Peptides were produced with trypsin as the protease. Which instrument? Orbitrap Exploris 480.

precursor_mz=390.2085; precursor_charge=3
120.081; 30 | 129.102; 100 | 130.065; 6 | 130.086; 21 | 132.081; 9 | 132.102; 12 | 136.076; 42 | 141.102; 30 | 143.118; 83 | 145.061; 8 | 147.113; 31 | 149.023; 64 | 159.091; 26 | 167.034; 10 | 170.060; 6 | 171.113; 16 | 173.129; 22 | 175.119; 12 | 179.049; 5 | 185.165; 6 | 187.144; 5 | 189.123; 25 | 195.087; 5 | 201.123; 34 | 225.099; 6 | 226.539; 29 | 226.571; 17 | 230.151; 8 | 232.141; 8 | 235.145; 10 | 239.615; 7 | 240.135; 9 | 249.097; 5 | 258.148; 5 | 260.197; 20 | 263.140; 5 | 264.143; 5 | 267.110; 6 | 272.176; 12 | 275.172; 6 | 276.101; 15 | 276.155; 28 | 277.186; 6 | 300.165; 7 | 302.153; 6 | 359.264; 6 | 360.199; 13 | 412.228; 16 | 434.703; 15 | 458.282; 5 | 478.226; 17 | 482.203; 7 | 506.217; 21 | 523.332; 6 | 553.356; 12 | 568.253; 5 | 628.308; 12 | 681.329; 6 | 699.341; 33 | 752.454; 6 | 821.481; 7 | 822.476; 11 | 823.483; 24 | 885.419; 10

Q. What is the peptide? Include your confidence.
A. {"GIIWATDHGAK": "99%"}

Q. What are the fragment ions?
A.
147.113	y1 +K
275.172	y3 +GA
412.228	y4 +H
628.308	y6 +TD
699.341	y7 +A
885.419	y8 +W
171.113	b2 +GI
129.102	y1-H2O
130.086	y1-NH3
201.123	y2-NH3
258.148	y3-NH3
681.329	y7-H2O
434.703	y8-NH3(2+)
143.118	a2
159.091	immonium W

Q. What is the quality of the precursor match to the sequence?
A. By calculation the m/z is 390.2085, which means an error of 0.0 ppm.

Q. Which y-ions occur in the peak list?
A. y1, y3, y4, y6, y7 and y8.

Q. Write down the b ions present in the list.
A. b2.